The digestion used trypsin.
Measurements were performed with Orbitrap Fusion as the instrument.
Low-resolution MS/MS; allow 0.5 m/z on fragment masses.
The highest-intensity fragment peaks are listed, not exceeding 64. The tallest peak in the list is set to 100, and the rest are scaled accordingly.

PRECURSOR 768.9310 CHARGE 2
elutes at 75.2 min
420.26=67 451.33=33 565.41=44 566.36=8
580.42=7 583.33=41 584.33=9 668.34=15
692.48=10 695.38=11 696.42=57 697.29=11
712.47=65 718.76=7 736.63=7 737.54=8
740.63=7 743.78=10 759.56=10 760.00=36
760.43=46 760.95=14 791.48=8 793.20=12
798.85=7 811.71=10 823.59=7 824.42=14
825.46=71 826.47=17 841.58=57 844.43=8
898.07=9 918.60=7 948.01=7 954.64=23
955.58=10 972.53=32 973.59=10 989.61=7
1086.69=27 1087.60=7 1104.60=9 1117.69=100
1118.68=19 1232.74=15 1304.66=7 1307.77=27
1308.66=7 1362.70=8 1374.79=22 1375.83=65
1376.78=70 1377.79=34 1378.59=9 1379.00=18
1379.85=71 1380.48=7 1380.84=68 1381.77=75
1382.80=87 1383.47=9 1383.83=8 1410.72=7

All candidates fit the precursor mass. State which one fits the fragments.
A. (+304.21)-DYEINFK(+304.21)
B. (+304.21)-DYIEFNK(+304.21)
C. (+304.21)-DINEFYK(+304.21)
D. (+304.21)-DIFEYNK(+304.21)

(B)
Matched b and y fragment ions: 8 for A, 12 for B, 4 for C and 6 for D.

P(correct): 99%
Labelled peaks:
451.33 → y1
565.41 → y2
712.47 → y3
841.58 → y4
954.64 → y5
1117.69 → y6
420.26 → b1
583.33 → b2
696.42 → b3
825.46 → b4
972.53 → b5
1086.69 → b6
695.38 → y3-NH3
823.59 → y4-H2O
824.42 → y4-NH3
668.34 → a3
760.00 → parent-H2O++
566.36 → y2 isotope
584.33 → b2 isotope
697.29 → b3 isotope
826.47 → b4 isotope
955.58 → y5 isotope
973.59 → b5 isotope
1087.60 → b6 isotope
1118.68 → y6 isotope